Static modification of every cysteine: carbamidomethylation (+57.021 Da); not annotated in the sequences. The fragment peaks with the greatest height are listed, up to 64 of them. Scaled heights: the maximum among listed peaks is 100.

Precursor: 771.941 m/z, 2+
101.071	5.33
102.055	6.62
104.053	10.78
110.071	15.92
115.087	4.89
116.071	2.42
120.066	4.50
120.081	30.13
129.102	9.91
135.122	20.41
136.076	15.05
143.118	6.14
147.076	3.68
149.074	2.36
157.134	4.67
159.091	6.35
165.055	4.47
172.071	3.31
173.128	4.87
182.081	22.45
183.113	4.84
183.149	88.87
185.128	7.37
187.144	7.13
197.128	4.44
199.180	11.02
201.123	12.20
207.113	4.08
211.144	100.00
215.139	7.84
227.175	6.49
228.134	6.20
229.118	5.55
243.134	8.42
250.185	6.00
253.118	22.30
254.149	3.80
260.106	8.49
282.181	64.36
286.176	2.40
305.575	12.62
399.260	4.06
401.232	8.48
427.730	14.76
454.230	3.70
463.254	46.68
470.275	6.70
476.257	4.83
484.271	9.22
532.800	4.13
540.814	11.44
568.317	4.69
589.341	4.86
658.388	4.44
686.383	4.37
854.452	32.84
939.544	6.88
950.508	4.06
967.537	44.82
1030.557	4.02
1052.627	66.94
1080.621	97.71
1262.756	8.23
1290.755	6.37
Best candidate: MLRPLNELLPLAY
P(correct): 99%
Elemental formula: C72H119N17O18S
Calculated monoisotopic mass: 1541.8640 Da
Explained intensity: 52%
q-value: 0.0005
Specificity: one end was not made by the enzyme
Identified fragments: 102.055 [immonium E], 104.053 [immonium M], 136.076 [immonium Y], 182.081 [y1], 253.118 [y2], 282.181 [int PLA], 401.232 [b3], 427.730 [b7++], 454.230 [int PLNE], 463.254 [y4], 484.271 [b8++], 540.814 [b9++], 589.341 [b10++], 854.452 [b7], 939.544 [a8], 950.508 [b8-NH3], 967.537 [b8], 1052.627 [a9], 1080.621 [b9], 1262.756 [a11], 1290.755 [b11]

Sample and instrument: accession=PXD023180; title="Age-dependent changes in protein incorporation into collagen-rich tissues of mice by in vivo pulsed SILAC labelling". This sample is of Mus musculus origin. Sample details: treatment: pulsed SILAC heavy lysine diet. Digestion protease: trypsin. The technique used to fragment the peptides was HCD.